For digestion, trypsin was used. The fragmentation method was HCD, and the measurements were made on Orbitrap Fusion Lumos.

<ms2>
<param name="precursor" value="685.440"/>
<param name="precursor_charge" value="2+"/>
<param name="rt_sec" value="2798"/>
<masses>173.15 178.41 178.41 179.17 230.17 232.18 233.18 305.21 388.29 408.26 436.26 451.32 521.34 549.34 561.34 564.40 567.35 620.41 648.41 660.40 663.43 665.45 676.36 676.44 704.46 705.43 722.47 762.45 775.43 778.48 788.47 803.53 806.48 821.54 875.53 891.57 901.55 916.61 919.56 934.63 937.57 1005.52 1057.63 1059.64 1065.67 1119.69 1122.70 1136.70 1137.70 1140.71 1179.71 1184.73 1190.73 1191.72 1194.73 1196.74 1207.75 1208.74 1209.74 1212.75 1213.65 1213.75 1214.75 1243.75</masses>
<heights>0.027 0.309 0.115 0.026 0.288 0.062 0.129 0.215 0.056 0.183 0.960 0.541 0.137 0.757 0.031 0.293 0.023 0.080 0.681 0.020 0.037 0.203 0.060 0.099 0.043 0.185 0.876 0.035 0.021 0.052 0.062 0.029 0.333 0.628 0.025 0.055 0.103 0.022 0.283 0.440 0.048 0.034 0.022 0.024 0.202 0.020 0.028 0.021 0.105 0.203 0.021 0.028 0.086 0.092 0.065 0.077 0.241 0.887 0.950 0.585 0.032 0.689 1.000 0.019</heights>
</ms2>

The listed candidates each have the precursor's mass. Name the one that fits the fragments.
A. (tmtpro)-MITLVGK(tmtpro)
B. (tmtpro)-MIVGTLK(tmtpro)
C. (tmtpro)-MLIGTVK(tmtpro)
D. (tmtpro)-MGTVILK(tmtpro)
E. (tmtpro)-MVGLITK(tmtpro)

Option B.

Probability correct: 99%
Ion assignments:
b1 436.26
y4 722.47
b2 549.34
b3 648.41
y5 821.54
y1 451.32
y6 934.63
b5 806.48
y2 564.40
b6 919.56
whole tag 305.21
y3 665.45
b4 705.43
a1 408.26
a2 521.34
b6-H2O 901.55
parent-H2O++ 676.44
a3 620.41
b5-H2O 788.47
a6 891.57
a5 778.48
y4-H2O 704.46
y5-H2O 803.53
y6-H2O 916.61